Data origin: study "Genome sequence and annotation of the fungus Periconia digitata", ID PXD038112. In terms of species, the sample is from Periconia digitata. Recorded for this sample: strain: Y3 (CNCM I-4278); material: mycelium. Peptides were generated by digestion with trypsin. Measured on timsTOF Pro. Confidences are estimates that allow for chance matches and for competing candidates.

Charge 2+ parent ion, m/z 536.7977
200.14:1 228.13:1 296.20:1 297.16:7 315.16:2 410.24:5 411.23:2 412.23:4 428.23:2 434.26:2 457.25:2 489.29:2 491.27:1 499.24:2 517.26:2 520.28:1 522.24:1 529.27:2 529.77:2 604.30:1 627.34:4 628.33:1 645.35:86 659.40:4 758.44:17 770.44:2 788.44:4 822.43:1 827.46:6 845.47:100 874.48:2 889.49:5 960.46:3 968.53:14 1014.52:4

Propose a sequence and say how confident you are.
NISLPGGISSK (99%)

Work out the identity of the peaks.
a2+ 200.14, b3-H2O+ 297.16, b3+ 315.16, b4-H2O+ 410.24, y4+ 434.26, y5+ 491.27, y7-H2O+ 627.34, y7-NH3+ 628.33, y7+ 645.35, y8+ 758.44, b9-NH3+ 822.43, y9-H2O+ 827.46, y9+ 845.47

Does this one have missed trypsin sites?
Missed sites: 0.

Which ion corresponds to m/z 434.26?
The m/z 434.26 peak is y4+, meaning the last 4 residues (ISSK), charge 1+.